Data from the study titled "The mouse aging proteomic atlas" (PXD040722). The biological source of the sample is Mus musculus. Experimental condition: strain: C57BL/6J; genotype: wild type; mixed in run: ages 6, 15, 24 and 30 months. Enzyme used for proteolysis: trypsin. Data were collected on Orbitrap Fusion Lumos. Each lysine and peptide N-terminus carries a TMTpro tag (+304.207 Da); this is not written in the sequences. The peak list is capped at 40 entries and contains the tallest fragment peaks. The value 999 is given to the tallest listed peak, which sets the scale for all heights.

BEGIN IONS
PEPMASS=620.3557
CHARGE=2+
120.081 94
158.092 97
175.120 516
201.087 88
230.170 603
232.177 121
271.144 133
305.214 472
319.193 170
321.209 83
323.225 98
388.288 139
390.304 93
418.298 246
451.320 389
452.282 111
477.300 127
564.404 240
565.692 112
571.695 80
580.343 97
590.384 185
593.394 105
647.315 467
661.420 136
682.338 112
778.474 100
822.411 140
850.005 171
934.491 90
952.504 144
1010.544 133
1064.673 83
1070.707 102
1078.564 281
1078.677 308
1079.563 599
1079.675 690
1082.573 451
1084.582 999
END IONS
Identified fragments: 175.120 (y1) | 305.214 (intact tag) | 647.315 (y5-17) | 418.298 (b1) | 952.504 (b6) | 822.411 (y7) | 158.092 (y1-17) | 390.304 (a1) | 934.491 (b6-18)
Hits: {"LTGW[+31.9898]GTLR": 0.35}
Measured neutral mass: 1238.697 Da